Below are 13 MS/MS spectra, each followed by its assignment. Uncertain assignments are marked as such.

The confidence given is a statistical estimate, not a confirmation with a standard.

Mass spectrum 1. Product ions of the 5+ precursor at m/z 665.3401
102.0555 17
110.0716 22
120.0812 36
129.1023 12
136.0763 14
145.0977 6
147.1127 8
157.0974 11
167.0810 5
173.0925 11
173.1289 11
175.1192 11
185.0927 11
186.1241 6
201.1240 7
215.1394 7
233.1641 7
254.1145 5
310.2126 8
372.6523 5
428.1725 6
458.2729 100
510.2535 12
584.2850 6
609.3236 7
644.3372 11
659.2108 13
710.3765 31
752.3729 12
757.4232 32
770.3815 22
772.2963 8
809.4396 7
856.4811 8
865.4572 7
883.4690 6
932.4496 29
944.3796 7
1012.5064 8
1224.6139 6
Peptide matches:
* FLGHEVSIESPSAYEEQLKGQHVIADPSVR (0.90)
Modified residues: none; Bond coverage: 9 of 29; Protein: Glycine--tRNA ligase beta subunit (glyS, P54381); Location: 190-219
Assignments: y1 at 175.1192; y4 at 458.2729; y6 at 644.3372; y7 at 757.4232; y8 at 856.4811; b5 at 584.2850; b7 at 770.3815; b8 at 883.4690; b9 at 1012.5064; b7-H2O at 752.3729; b8-H2O at 865.4572; a2 at 233.1641; SP-CO internal at 157.0974; SP-H2O internal at 167.0810; SI-CO internal at 173.1289; SP internal at 185.0927; KG internal at 186.1241; SI internal at 201.1240; immonium E at 102.0555; immonium H at 110.0716; immonium F at 120.0812; immonium Y at 136.0763

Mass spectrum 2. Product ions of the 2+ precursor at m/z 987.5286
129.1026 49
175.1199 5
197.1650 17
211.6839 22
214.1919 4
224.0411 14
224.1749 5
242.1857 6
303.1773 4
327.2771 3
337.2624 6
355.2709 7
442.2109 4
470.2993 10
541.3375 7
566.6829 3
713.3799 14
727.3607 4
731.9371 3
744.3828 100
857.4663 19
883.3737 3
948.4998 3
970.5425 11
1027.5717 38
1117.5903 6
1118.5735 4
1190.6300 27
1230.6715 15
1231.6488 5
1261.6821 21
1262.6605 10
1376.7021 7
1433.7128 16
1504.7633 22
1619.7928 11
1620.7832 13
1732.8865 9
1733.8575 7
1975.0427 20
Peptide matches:
* KIIDAGDAYGLIPC[+71.0371]GLGAR (0.90)
Protein: Aminomethyltransferase (gcvT, P54378); Location: 210-228
Assignments: y1 at 175.1199; y3 at 303.1773; y7 at 744.3828; y8 at 857.4663; y9 at 970.5425; y10 at 1027.5717; y11 at 1190.6300; y12 at 1261.6821; y13 at 1376.7021; y14 at 1433.7128; y15 at 1504.7633; y16 at 1619.7928; y17 at 1732.8865; b2 at 242.1857; b3 at 355.2709; b4 at 470.2993; b5 at 541.3375; b7 at 713.3799; b11 at 1117.5903; b12 at 1230.6715; y7-NH3 at 727.3607; b2-H2O at 224.1749; b3-H2O at 337.2624; a2 at 214.1919; a3 at 327.2771; IPC[+71.0371]G internal at 442.2109; y16 isotope at 1620.7832

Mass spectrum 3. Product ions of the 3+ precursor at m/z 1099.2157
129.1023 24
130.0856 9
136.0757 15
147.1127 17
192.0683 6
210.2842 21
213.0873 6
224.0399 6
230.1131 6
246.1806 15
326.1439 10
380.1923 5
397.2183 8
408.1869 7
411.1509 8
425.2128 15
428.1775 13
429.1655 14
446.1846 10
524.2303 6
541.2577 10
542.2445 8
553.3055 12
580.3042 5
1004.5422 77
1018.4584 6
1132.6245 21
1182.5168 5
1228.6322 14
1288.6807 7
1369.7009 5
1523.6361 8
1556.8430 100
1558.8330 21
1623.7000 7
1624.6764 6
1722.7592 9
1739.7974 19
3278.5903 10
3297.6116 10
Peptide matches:
* QTDTIYFTSHMDTVVPGNGVKPVVENGYVK (0.90)
Modified residues: none; Bond coverage: 8 of 29; Protein: Uncharacterized protein YqjE (yqjE, P54542); Location: 67-96
Assignments: y1 at 147.1127; y2 at 246.1806; y5 at 580.3042; y9 at 1004.5422; y10 at 1132.6245; y15 at 1556.8430; b2 at 230.1131; b4 at 446.1846; b15 at 1739.7974; y1-H2O at 129.1023; y1-NH3 at 130.0856; b2-NH3 at 213.0873; b4-H2O at 428.1775; b4-NH3 at 429.1655; b5-H2O at 541.2577; b5-NH3 at 542.2445; b13-H2O at 1523.6361; b14-NH3 at 1623.7000; b15-NH3 at 1722.7592; TSH internal at 326.1439; PGNGV internal at 425.2128; PGNGVK internal at 553.3055; immonium Y at 136.0757

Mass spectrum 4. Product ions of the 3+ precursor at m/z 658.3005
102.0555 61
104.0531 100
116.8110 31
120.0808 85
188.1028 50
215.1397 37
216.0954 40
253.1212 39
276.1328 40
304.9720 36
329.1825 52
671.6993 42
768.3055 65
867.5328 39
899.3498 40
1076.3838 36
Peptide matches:
* NTLFQVIEEMDEEM[+15.9949]TK (0.90)
Modified residues: oxidation on M14; Bond coverage: 4 of 15; Protein: Chromosome partition protein Smc (smc, P51834); Location: 1016-1031
Assignments: y6 at 768.3055; y7 at 899.3498; b2 at 216.0954; b3 at 329.1825; a2 at 188.1028; TL internal at 215.1397; FQ internal at 276.1328; immonium E at 102.0555; immonium M at 104.0531; immonium F at 120.0808

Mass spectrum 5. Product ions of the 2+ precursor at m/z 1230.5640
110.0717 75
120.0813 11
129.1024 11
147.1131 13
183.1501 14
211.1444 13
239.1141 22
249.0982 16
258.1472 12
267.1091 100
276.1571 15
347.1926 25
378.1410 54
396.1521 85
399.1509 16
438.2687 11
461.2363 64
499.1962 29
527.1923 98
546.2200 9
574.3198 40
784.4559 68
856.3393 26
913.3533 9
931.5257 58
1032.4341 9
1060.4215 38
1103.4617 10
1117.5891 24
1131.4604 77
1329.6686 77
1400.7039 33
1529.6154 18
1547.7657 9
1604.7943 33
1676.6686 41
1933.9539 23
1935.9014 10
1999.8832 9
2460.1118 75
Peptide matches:
* HEEMPTMGFAPDADFPIINAEK (0.99)
Modified residues: none; Bond coverage: 15 of 21; Protein: Putative dipeptidase YtjP (ytjP, O34944); Location: 163-184
Assignments: y1 at 147.1131; y2 at 276.1571; y3 at 347.1926; y4 at 461.2363; y5 at 574.3198; y7 at 784.4559; y8 at 931.5257; y10 at 1117.5891; y12 at 1329.6686; y13 at 1400.7039; y14 at 1547.7657; y15 at 1604.7943; y18 at 1933.9539; b2 at 267.1091; b3 at 396.1521; b4 at 527.1923; b7 at 856.3393; b8 at 913.3533; b9 at 1060.4215; b10 at 1131.4604; b14 at 1529.6154; b15 at 1676.6686; b18 at 1999.8832; y1-H2O at 129.1024; y2-H2O at 258.1472; b2-H2O at 249.0982; b3-H2O at 378.1410; a2 at 239.1141; a4 at 499.1962; a9 at 1032.4341; a10 at 1103.4617; precursor at 2460.1118; PI-CO internal at 183.1501; PI internal at 211.1444; PDAD internal at 399.1509; PIIN internal at 438.2687; PDADF internal at 546.2200; immonium H at 110.0717; immonium F at 120.0813

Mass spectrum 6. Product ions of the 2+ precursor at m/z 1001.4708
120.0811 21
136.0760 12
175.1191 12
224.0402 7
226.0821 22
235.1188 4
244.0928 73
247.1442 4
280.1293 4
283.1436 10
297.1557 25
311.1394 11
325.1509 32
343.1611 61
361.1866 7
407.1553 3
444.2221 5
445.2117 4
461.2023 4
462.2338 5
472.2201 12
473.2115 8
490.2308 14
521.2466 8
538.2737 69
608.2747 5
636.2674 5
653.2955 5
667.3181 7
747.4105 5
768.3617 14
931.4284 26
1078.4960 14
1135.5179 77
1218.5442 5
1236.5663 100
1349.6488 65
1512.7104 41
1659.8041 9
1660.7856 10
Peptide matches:
* ENVFYLTGFYTEPHER (0.99)
Modified residues: none; Bond coverage: 12 of 15; Protein: Putative dipeptidase YkvY (ykvY, O31689); Location: 25-40
Assignments: y1 at 175.1191; y4 at 538.2737; y5 at 667.3181; y6 at 768.3617; y7 at 931.4284; y8 at 1078.4960; y9 at 1135.5179; y10 at 1236.5663; y11 at 1349.6488; y12 at 1512.7104; b2 at 244.0928; b3 at 343.1611; b4 at 490.2308; b5 at 653.2955; y4-NH3 at 521.2466; y10-H2O at 1218.5442; b2-H2O at 226.0821; b3-H2O at 325.1509; b4-H2O at 472.2201; b5-NH3 at 636.2674; a4 at 462.2338; PH internal at 235.1188; VF internal at 247.1442; FY-CO internal at 283.1436; FY internal at 311.1394; NVF internal at 361.1866; immonium F at 120.0811; immonium Y at 136.0760

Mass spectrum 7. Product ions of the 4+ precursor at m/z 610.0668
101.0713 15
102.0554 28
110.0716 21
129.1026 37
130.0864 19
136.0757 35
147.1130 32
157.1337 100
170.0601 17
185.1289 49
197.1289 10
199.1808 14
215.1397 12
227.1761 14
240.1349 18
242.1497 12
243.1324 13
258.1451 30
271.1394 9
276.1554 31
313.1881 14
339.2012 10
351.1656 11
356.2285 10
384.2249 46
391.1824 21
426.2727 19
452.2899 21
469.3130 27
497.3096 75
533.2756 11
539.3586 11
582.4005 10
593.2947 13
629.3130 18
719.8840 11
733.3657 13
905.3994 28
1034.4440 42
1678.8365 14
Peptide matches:
* EKLEEIQETLNHQLDLIDEK (0.90)
Modified residues: none; Bond coverage: 6 of 19; Protein: HTH-type transcriptional regulator YfmP (yfmP, O06474); Location: 95-114
Assignments: y1 at 147.1130; y2 at 276.1554; y3 at 391.1824; y12++ at 719.8840; b2 at 258.1451; b5 at 629.3130; y1-H2O at 129.1026; y1-NH3 at 130.0864; y14-NH3 at 1678.8365; b2-H2O at 240.1349; a1 at 102.0554; immonium Q at 101.0713; immonium H at 110.0716

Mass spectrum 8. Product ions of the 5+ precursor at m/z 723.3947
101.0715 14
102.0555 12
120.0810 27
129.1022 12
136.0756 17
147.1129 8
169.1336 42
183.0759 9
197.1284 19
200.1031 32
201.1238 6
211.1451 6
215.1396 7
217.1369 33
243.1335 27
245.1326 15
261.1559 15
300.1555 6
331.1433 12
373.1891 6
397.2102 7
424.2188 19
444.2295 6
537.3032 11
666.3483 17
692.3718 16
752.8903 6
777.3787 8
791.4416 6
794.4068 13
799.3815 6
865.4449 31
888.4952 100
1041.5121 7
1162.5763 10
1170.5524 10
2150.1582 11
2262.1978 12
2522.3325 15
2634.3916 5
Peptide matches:
* LMQSGEIINLILRDEAIHGVYVGLLAQEIYNK (0.90)
Modified residues: none; Bond coverage: 10 of 31; Protein: Ribonucleoside-diphosphate reductase subunit beta (nrdF, P50621); Location: 184-215
Assignments: y1 at 147.1129; y2 at 261.1559; y3 at 424.2188; y4 at 537.3032; y5 at 666.3483; y6 at 794.4068; y7 at 865.4449; b2 at 245.1326; b3 at 373.1891; b23 at 2522.3325; y1-H2O at 129.1022; y6-NH3 at 777.3787; a2 at 217.1369; GEI internal at 300.1555; immonium Q at 101.0715; immonium E at 102.0555; immonium Y at 136.0756

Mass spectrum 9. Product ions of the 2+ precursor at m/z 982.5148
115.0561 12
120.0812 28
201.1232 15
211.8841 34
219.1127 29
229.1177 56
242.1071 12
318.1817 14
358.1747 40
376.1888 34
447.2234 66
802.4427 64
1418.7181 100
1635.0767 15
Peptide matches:
* EVFAVPGSLFDPYAGGPIK (0.90)
Modified residues: none; Bond coverage: 5 of 18; Protein: DNA processing protein DprA (dprA, P39813); Location: 249-267
Assignments: y8 at 802.4427; y14 at 1418.7181; b2 at 229.1177; b3 at 376.1888; b4 at 447.2234; b3-H2O at 358.1747; a2 at 201.1232; FA internal at 219.1127; VFA internal at 318.1817; immonium F at 120.0812

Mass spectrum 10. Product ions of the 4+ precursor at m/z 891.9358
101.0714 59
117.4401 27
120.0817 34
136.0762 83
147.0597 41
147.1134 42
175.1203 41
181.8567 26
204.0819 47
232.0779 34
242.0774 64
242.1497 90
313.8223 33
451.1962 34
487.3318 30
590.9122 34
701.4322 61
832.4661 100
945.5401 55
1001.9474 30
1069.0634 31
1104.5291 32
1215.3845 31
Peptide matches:
* GC[+71.0371]DC[+71.0371]YIIQSTSDPVNEHIM[+15.9949]ELLIMVDALKR (0.60)
Assignments: y1 at 175.1203; y4 at 487.3318; y6 at 701.4322; y7 at 832.4661; y8 at 945.5401; y18++ at 1069.0634; b2 at 232.0779; a2 at 204.0819; IQ internal at 242.1497; C[+71.0371]YI internal at 451.1962; immonium Q at 101.0714; immonium Y at 136.0762

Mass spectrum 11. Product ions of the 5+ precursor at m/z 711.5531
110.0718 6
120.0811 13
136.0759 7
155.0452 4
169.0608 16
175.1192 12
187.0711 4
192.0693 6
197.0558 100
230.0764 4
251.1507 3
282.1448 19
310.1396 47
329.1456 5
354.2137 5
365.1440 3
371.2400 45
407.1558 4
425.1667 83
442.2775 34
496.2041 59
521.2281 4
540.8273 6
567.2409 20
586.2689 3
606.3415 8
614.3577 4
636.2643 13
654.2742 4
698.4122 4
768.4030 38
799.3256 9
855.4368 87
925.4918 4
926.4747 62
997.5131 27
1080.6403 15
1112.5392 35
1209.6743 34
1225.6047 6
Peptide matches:
* GDYIHLSPNTHVNM[+15.9949]SQSTNDVFPTAIHISTLK (0.60)
Assignments: y6 at 698.4122; y10 at 1080.6403; y10++ at 540.8273; y11++ at 614.3577; b5 at 586.2689; b2-H2O at 155.0452; immonium H at 110.0718; immonium F at 120.0811; immonium Y at 136.0759

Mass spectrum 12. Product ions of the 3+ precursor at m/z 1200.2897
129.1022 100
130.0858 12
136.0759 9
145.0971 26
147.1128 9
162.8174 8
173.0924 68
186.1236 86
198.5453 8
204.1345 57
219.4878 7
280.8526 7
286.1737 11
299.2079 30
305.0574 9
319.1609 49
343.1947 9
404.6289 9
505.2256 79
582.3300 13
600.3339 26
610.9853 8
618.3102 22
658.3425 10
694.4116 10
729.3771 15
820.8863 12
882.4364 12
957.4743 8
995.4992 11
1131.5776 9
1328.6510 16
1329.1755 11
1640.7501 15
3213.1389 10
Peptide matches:
* TAIGKEETLSTVQLDFLLPERFDLTYIGEDGK (0.90)
Modified residues: none; Bond coverage: 12 of 31; Protein: Threonine--tRNA ligase 1 (thrS, P18255); Location: 480-511
Assignments: y1 at 147.1128; y2 at 204.1345; y3 at 319.1609; y5 at 505.2256; y6 at 618.3102; y9 at 995.4992; b2 at 173.0924; b3 at 286.1737; b4 at 343.1947; b6 at 600.3339; b7 at 729.3771; b11 at 1131.5776; y1-H2O at 129.1022; y1-NH3 at 130.0858; y2-H2O at 186.1236; b6-H2O at 582.3300; a2 at 145.0971; IGK internal at 299.2079; immonium Y at 136.0759

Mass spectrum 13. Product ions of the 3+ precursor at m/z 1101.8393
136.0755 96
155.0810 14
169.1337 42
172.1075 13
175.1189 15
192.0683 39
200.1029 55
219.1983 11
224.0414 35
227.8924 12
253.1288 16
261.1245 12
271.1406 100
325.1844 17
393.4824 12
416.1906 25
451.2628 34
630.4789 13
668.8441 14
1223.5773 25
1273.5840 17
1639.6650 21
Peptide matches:
* QAAYPVQGIADSVSYDHYDHYTQAGDLYR (0.60)
Assignments: y1 at 175.1189; y3 at 451.2628; y10 at 1223.5773; b2 at 200.1029; b3 at 271.1406; b3-H2O at 253.1288; b4-H2O at 416.1906; a2 at 172.1075; YP internal at 261.1245; PVQ internal at 325.1844; immonium Y at 136.0755

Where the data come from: This one is from Bacillus subtilis subsp. subtilis str. 168. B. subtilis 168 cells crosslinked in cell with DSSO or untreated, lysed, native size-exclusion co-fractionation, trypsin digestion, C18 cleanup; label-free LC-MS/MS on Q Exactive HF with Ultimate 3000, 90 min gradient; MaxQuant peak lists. The digesting enzyme was trypsin.